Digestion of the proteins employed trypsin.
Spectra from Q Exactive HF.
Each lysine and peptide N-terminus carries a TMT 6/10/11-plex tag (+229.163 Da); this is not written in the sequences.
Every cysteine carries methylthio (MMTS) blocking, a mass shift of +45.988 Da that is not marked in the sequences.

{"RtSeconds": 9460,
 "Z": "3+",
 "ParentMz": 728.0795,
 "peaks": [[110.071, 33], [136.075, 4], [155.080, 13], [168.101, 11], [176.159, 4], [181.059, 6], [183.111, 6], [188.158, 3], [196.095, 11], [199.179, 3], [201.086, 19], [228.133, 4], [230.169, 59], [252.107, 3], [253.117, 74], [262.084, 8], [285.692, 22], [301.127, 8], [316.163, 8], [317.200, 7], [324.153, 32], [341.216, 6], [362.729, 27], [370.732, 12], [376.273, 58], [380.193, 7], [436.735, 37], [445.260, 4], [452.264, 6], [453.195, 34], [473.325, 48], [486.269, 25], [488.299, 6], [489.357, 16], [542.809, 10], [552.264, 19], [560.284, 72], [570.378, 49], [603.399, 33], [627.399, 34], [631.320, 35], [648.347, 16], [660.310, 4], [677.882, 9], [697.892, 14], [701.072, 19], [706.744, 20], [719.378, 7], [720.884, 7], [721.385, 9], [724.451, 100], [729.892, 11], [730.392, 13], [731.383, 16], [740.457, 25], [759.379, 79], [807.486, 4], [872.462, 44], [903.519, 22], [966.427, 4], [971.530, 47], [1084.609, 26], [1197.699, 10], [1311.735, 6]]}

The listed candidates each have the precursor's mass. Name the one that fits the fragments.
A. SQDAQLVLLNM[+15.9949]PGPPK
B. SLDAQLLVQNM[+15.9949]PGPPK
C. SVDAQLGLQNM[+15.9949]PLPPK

Candidate A. Compare the matched b and y ions: 17 for A, 10 for B and 6 for C.

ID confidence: 0.99
Fragment annotation: 724.45 [y5], 759.38 [b5], 560.28 [b3], 230.17 [whole tag], 376.27 [y1], 570.38 [y3], 473.33 [y2], 971.53 [b7], 872.46 [b6], 631.32 [b4], 627.40 [y4], 362.73 [y5 2+], 1084.61 [b8], 285.69 [y3 2+], 706.74 [precursor-CH4SO 3+], 731.38 [a5], 155.08 [internal-PG], 1197.70 [b9], 262.08 [internal-NM[+15.9949]], 317.20 [b1], 1311.74 [b10], 341.22 [internal-QLV], 228.13 [internal-LN], 445.26 [b2], 807.49 [y6-CH4SO]